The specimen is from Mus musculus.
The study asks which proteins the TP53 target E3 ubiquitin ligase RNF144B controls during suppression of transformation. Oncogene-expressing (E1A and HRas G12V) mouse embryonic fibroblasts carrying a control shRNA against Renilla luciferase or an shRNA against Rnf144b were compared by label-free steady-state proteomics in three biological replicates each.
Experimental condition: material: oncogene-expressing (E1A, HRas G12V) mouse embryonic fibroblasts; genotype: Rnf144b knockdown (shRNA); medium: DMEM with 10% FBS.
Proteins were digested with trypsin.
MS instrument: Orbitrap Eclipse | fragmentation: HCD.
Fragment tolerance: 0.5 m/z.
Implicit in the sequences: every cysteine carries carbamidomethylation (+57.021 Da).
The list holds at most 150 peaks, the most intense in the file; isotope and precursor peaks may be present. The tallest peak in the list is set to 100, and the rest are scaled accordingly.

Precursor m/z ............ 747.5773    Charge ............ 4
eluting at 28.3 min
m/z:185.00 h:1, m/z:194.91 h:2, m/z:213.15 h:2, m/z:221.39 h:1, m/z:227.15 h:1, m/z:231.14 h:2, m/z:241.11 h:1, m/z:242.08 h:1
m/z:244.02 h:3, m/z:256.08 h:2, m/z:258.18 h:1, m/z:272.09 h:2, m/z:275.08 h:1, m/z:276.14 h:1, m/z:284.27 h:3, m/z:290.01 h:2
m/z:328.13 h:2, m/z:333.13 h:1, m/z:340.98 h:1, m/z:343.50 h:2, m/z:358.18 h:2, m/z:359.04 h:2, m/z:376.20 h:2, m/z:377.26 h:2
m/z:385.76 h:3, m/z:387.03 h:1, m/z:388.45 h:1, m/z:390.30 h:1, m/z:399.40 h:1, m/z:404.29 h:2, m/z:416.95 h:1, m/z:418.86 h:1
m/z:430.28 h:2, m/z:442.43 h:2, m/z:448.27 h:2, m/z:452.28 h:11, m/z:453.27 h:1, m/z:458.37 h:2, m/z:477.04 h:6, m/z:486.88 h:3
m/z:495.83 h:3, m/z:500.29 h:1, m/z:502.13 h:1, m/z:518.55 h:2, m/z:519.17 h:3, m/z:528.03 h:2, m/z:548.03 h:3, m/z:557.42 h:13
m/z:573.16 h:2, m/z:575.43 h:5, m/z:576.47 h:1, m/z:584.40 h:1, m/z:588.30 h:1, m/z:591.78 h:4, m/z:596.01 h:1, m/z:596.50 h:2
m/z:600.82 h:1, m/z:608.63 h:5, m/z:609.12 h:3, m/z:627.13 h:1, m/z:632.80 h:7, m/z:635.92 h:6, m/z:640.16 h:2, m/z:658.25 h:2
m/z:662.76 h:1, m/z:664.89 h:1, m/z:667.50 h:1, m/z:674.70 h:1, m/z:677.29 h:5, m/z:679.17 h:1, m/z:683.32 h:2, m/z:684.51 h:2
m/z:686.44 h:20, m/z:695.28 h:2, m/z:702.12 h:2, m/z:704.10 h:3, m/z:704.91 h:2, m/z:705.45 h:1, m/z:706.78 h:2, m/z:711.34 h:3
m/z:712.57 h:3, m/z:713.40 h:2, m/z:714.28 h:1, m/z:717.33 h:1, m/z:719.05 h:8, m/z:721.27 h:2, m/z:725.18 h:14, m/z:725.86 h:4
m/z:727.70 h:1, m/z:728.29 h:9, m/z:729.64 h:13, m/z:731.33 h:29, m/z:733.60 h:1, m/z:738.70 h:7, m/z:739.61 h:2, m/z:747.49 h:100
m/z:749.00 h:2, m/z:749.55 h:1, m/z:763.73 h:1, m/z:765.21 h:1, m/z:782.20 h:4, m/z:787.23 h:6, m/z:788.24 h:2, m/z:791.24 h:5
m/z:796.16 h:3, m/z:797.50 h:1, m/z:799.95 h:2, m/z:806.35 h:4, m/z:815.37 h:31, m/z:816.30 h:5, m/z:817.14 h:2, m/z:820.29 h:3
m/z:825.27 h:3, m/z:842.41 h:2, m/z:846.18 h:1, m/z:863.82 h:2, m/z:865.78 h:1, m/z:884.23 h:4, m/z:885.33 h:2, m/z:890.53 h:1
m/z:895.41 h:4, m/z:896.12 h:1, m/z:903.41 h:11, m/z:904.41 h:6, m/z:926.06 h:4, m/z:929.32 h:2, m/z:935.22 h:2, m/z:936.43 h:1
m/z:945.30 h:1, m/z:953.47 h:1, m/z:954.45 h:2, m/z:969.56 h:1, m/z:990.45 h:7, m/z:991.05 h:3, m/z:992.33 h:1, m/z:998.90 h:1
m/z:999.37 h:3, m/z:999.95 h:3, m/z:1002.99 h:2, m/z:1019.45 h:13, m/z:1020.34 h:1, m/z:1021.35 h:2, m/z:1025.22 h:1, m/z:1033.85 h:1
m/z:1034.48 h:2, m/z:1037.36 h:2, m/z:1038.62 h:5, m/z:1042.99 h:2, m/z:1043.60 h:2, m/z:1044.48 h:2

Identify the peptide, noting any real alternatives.
1. RGGGGGDEEPGEYQHIQTESPESADEQK (99%)

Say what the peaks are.
| m/z | ion |
|---|---|
| 328.13 | b4 |
| 452.28 | y8^2 |
| 495.83 | y9^2 |
| 519.17 | y4 |
| 557.42 | b7 |
| 677.29 | y6 |
| 686.44 | b14-H2O^2 or b8 |
| 725.18 | y19^3 |
| 728.29 | b21^3 |
| 731.33 | y13^2 |
| 806.35 | y7 |
| 815.37 | b9 |
| 816.30 | b9 M+1 |
| 820.29 | b16^2 |
| 895.41 | b10-NH3 |
| 903.41 | y8 |
| 904.41 | y8 M+1 |
| 990.45 | y9 |
| 999.37 | b19^2 |
| 1038.62 | y18^2 |

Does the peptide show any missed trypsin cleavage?
After R1; 1 in total.

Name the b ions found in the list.
b4, b7, b9, b16, b19 and b21.